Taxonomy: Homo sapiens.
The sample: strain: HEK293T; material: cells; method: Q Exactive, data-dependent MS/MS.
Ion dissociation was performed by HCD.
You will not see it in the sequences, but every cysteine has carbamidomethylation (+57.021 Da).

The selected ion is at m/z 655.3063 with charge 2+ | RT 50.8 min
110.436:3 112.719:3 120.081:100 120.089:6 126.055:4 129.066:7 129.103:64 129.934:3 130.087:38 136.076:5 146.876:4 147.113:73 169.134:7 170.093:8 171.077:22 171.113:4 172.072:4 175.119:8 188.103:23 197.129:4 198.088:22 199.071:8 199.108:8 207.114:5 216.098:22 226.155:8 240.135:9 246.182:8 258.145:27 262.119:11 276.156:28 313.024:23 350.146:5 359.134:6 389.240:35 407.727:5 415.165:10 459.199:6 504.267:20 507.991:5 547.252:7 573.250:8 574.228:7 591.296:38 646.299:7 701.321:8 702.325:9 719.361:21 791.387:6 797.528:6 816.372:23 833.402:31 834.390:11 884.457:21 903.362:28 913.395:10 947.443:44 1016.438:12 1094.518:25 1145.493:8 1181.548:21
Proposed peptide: QSFNNQSDLEK
Confidence: 0.99
Mods: none | Share of listed intensity explained: 74% | Species: Homo sapiens | Neutral mass: 1308.598 Da | Order not fixed by the main ion series: none
Fragment assignments: 147.11 = y1, 276.16 = y2, 389.24 = y3, 504.27 = y4, 591.30 = y5, 719.36 = y6, 833.40 = y7, 947.44 = y8, 1094.52 = y9, 1181.55 = y10, 216.10 = b2, 129.10 = y1-H2O, 130.09 = y1-NH3, 258.15 = y2-H2O, 702.33 = y6-NH3, 816.37 = y7-NH3, 198.09 = b2-H2O, 199.07 = b2-NH3, 459.20 = b4-H2O, 574.23 = b5-NH3, 903.36 = b8-H2O, 1016.44 = b9-H2O, 1145.49 = b10-H2O, 188.10 = a2, 646.30 = precursor-H2O 2+, 262.12 = int. FN, 120.08 = F immonium